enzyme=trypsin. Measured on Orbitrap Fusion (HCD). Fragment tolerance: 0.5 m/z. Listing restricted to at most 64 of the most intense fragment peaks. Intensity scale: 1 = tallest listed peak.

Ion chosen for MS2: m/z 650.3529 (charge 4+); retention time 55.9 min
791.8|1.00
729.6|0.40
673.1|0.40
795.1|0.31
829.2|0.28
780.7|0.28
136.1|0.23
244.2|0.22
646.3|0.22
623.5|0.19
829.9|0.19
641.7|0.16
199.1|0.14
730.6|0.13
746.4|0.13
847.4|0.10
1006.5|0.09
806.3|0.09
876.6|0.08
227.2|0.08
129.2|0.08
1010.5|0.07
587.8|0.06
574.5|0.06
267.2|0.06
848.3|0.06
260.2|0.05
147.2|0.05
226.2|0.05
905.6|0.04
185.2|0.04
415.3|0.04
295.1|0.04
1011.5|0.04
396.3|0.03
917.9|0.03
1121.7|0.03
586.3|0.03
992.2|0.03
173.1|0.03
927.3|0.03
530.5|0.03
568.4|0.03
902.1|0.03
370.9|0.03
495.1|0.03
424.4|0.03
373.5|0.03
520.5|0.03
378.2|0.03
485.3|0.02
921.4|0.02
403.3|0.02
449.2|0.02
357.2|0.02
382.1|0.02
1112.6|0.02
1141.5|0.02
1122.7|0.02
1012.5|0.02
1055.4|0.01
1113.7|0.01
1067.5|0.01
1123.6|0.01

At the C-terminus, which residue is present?
Lysine, written K.

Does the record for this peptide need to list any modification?
None.

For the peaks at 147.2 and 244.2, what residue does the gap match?
Observed 97.0, residue mass 97.1, matched to proline (P).

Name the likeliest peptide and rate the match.
1) KAHSKPLPSDIAVIMYTSGSTGIPK | 99%

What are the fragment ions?
147.2 = y1 | 244.2 = y2 | 357.2 = y3 | 746.4 = y8 | 847.4 = y9 | 1010.5 = y10 | 587.8 = b11(2+) | 623.5 = b12(2+) | 673.1 = b13(2+) | 729.6 = b14(2+) | 795.1 = b15(2+) | 876.6 = b16(2+) | 927.3 = b17(2+) | 1121.7 = b22(2+) | 129.2 = y1-H2O | 226.2 = y2-H2O | 227.2 = y2-NH3 | 646.3 = prec-H2O(4+) | 136.1 = immonium Y | 848.3 = y9 M+1 | 1011.5 = y10 M+1

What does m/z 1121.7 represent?
m/z 1121.7 is labelled b22(2+), which refers to the first 22 residues (KAHSKPLPSDIAVIMYTSGSTG), charge 2+.

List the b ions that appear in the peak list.
b11, b12, b13, b14, b15, b16, b17 and b22.